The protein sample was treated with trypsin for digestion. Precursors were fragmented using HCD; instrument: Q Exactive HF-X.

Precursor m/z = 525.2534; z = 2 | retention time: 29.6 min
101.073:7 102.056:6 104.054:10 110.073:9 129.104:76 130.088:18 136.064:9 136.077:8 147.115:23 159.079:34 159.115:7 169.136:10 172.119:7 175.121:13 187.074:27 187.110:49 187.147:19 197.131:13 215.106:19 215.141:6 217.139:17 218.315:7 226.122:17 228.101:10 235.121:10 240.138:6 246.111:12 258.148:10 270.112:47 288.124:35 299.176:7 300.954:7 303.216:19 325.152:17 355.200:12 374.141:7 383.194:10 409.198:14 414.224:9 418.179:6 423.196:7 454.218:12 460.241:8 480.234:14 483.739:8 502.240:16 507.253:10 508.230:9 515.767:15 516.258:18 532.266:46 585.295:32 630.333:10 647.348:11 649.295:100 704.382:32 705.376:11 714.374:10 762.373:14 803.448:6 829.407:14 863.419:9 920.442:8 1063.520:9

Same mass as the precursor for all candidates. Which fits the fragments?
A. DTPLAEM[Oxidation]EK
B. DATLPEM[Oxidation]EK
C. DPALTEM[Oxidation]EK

Answer: B

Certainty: 99%
Labelled peaks: [(102.06, "imm E"), (104.05, "imm M"), (129.10, "y1-H2O"), (130.09, "y1-NH3"), (147.12, "y1"), (159.08, "a2"), (187.07, "b2"), (258.15, "y2-H2O"), (270.11, "b3-H2O"), (288.12, "b3"), (325.15, "y5++"), (374.14, "internal PEM[Oxidation]"), (383.19, "b4-H2O"), (423.20, "y3"), (585.30, "y5-CH4SO"), (649.30, "y5"), (762.37, "y6"), (863.42, "y7")]